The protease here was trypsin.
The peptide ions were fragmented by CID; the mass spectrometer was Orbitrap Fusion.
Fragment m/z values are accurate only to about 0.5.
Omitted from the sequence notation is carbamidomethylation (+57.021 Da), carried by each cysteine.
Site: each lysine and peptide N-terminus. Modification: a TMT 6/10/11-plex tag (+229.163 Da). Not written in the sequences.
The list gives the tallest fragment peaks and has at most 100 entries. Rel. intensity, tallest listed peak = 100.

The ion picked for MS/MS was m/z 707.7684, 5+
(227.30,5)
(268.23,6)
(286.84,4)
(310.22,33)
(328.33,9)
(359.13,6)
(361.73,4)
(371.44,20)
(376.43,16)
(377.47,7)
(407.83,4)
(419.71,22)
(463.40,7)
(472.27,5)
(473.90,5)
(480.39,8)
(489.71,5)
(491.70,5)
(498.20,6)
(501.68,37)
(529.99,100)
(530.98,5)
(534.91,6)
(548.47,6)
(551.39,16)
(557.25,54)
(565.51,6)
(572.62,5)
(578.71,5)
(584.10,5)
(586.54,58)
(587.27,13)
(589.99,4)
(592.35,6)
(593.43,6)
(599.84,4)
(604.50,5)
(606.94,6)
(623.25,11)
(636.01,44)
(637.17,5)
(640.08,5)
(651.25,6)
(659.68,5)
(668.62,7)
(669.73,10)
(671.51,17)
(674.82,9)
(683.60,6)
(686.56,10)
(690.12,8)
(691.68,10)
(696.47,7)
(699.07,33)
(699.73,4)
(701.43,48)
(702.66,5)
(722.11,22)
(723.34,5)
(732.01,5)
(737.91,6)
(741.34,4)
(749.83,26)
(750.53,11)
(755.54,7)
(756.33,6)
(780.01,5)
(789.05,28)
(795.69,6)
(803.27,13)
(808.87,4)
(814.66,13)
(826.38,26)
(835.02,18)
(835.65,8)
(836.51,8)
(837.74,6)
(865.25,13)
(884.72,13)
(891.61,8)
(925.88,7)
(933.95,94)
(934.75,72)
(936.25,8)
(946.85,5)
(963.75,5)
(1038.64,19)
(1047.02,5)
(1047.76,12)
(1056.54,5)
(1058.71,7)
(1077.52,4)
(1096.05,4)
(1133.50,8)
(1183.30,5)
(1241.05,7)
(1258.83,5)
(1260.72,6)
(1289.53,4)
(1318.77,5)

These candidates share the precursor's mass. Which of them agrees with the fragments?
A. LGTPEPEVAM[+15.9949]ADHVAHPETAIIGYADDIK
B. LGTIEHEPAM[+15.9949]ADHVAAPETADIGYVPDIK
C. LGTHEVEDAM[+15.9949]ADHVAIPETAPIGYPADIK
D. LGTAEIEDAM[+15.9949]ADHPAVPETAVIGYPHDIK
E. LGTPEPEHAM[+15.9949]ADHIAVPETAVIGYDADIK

It's D: LGTAEIEDAM[+15.9949]ADHPAVPETAVIGYPHDIK. Matches (b and y ions) = 7 for A, 10 for B, 11 for C, 26 for D and 6 for E.

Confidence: confident, 98%
Fragment assignments: y4 2+ at 371.44, y1 at 376.43, y6 2+ or b3 at 501.68, y7 2+ or b8 2+ at 529.99, b4 at 572.62, y8 2+ or y3-H2O at 586.54, y3 at 604.50, y9 2+ at 636.01, y10 2+ at 671.51, b5-H2O at 683.60, b5 at 701.43, y11 2+ at 722.11, b6 at 814.66, y13 2+ at 835.02, y22 3+ at 865.25, b15 2+ or y14 2+ at 884.72, b16 2+ at 933.95